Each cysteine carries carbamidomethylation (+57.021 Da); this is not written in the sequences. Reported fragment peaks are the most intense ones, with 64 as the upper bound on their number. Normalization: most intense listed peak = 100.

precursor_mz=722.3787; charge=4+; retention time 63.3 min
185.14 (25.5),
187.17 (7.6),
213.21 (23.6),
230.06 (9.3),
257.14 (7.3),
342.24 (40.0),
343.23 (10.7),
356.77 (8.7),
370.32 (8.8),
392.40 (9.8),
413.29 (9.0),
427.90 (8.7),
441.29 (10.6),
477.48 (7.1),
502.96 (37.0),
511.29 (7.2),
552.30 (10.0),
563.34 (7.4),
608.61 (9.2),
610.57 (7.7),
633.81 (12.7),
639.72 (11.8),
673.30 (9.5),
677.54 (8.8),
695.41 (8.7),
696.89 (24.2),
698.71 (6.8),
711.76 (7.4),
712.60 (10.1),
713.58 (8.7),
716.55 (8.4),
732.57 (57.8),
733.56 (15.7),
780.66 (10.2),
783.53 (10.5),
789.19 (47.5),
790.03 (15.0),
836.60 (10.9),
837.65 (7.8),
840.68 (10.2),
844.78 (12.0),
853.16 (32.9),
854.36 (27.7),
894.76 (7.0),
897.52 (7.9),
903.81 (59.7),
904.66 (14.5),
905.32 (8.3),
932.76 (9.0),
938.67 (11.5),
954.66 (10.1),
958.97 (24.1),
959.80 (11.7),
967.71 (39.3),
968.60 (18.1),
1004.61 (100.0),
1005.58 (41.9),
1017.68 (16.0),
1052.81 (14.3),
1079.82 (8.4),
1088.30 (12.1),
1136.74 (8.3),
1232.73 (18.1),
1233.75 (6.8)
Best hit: QLQTQLAAVQTQLATATAEKDESERR, very likely
Modifications: none
Elemental formula: C119H204N38O45
Mass error: +0.5 ppm
Intensity explained: 34%
Backbone bonds with an ion: 9 of 25
Stretches of unproven order: Q1-Q3, T4-L6, A8-V9, T15-R26
What each peak is: 342.24 is a3+, 370.32 is b3+, 477.48 is b9++, 695.41 is b6-NH3+, 696.89 is y12++, 712.60 is b13++ or b6+, 732.57 is y13++, 783.53 is b7+, 789.19 is y14++, 853.16 is y15++, 903.81 is y16++, 967.71 is y17++, 1052.81 is y19++, 1088.30 is y20++

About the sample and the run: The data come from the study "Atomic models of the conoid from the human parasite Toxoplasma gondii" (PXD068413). Sample origin: Toxoplasma gondii. The proteins underwent trypsin digestion. Spectrometer: Orbitrap Eclipse. Low-resolution MS/MS; allow 0.5 m/z on fragment masses.